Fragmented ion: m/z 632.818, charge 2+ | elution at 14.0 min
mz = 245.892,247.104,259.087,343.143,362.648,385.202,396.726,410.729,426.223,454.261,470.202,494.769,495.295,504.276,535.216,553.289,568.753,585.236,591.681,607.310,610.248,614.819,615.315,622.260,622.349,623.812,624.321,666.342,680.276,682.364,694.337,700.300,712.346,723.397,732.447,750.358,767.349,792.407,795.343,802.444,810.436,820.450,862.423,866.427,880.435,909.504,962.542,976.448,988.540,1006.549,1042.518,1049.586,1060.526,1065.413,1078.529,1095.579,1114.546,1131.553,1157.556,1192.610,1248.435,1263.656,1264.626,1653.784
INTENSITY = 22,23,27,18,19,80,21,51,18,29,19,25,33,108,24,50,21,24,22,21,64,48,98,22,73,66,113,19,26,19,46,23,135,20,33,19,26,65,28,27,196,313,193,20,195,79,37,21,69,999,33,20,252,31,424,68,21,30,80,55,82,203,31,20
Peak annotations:
- 385.20: y(4)
- 553.29: y(6)
- 810.44: y(8)
- 909.50: y(9)
- 1006.55: y(10)
- 259.09: b(2)
- 712.35: b(6)
- 880.44: b(8)
- 1078.53: b(10)
- 792.41: y(8)-H2O
- 988.54: y(10)-H2O
- 494.77: y(10)-H2O++
- 694.34: b(6)-H2O
- 862.42: b(8)-H2O
- 1060.53: b(10)-H2O
- 1157.56: b(11)-H2O
- 623.81: precursor-H2O++
- 624.32: precursor-NH3++
- 1264.63: precursor
- 454.26: internal EPVK
- 622.35: internal PVKEPA
Peptide call: EEPVKEPAPTPA
Match confidence: firm
Also possible: none
PTMs: none | Share of listed intensity explained: 63% | Cleavages seen: 6 of 11 | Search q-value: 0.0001 | Source protein: Uncharacterized protein (PDIGIT_LOCUS5496, A0A9W4UCM8) | Species: Periconia digitata | Observed mass: 1263.621 Da | Specificity: one end was not made by the enzyme

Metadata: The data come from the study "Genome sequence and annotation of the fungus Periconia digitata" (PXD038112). Species of origin: Periconia digitata. Sample details: strain: Y3 (CNCM I-4278); material: mycelium. Enzyme: trypsin. Instrument = timsTOF Pro.